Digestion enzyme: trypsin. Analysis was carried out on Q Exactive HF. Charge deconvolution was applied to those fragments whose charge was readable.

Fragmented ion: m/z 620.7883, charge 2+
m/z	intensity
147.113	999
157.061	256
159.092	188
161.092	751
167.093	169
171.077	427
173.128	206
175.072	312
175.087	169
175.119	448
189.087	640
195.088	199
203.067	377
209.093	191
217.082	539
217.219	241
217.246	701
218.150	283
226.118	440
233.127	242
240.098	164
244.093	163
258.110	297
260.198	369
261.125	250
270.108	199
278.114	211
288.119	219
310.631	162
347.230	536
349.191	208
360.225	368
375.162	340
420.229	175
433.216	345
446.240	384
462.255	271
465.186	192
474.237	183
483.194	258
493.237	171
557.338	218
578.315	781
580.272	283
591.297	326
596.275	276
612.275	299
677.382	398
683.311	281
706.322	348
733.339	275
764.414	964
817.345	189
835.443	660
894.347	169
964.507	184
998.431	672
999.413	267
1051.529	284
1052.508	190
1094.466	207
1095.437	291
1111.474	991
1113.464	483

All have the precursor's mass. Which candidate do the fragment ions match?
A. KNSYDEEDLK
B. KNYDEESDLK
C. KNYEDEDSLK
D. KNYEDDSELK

C, that is, KNYEDEDSLK.

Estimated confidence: confident
Fragment matches: y(1) 147.113; y(2) 260.198; y(3) 347.230; y(4) 462.255; y(5) 591.297; y(6) 706.322; y(8) 998.431; b(7) 894.347; b(9) 1094.466; y(9)-17 1095.437; b(2)-17 226.118; prec-17(2+) 612.275